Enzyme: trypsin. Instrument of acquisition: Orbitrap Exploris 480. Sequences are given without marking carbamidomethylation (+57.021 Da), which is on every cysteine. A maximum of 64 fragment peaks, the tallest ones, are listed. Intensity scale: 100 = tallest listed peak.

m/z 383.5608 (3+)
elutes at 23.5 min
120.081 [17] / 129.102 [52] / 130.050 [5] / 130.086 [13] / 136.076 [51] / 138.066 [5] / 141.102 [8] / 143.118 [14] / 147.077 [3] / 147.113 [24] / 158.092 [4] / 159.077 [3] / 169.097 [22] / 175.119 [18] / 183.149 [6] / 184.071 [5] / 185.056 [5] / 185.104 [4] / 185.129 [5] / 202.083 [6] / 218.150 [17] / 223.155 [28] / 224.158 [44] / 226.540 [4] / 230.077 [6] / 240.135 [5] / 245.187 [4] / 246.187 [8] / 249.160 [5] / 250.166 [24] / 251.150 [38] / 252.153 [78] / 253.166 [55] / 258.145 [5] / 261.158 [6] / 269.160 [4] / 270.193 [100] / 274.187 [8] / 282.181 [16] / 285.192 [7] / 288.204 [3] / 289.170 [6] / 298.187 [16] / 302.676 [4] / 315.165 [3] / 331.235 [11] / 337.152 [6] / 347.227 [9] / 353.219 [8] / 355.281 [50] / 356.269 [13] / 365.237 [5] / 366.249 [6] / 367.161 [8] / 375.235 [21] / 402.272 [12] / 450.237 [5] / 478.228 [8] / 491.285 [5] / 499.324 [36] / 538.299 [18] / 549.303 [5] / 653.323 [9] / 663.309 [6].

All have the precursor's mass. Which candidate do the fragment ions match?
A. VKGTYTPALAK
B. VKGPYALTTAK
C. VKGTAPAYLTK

A fits best. The number of matched b and y ions is 8 for A, 3 for B and 2 for C.

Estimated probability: 0.99
What each peak is:
m/z 129.10: y1-18
m/z 130.09: y1-17
m/z 136.08: immonium Y
m/z 147.11: y1
m/z 218.15: y2
m/z 250.17: y5(2+)
m/z 285.19: b3
m/z 331.24: y3
m/z 402.27: y4
m/z 499.32: y5
m/z 549.30: b5